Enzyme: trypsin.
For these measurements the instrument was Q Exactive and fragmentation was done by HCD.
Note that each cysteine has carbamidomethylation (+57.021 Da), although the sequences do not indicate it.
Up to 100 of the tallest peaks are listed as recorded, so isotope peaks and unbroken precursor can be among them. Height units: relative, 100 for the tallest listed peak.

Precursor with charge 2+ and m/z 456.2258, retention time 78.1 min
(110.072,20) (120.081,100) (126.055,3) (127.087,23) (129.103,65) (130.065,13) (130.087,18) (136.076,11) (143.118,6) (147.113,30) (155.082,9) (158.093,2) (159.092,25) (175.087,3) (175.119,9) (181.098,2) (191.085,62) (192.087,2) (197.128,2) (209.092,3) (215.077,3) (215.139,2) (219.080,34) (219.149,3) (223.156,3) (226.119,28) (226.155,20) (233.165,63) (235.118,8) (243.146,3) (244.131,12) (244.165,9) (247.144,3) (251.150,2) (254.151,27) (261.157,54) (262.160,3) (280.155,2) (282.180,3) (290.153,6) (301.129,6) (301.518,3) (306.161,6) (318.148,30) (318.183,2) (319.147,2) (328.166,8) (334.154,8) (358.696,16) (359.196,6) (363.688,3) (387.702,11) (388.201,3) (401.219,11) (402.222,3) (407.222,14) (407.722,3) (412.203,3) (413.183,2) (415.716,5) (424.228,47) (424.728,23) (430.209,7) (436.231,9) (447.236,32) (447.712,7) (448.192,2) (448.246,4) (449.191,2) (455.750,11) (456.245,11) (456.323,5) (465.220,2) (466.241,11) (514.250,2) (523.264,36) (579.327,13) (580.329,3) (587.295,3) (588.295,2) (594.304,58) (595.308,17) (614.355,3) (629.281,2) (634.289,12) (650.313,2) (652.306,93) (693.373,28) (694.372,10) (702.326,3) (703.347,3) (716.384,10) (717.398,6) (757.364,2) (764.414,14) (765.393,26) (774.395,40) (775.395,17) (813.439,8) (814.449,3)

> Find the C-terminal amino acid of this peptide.
Lysine, K.

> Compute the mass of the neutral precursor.
Neutral mass: 910.437 Da; formula: (m/z − 1.00728) × 2.

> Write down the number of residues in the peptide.
7 residues.

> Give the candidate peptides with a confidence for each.
#1 M(ox)AVFWNK [almost certain]

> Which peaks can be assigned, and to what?
  120.081 imm. F
  129.103 y1-18
  130.087 y1-17
  147.113 y1
  155.082 b2-64
  159.092 imm. W
  191.085 a2
  192.087 a2 isotope
  219.080 b2
  243.146 y2-18
  244.131 y2-17
  254.151 b3-64
  261.157 y2
  262.160 y2 isotope
  290.153 a3
  318.148 b3
  318.183 internal AVF
  401.219 b4-64
  402.222 b4-64 isotope
  424.228 p-64(2+)
  424.728 p-64(2+) isotope
  430.209 y3-17
  447.236 y3
  447.712 p-17(2+)
  465.220 b4
  587.295 b5-64
  594.304 y4
  595.308 y4 isotope
  693.373 y5
  694.372 y5 isotope
  764.414 y6

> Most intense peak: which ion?
The ion observed at m/z 120.081 is imm. F. It represents the immonium ion of phenylalanine.

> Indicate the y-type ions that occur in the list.
y1, y2, y3, y4, y5 and y6.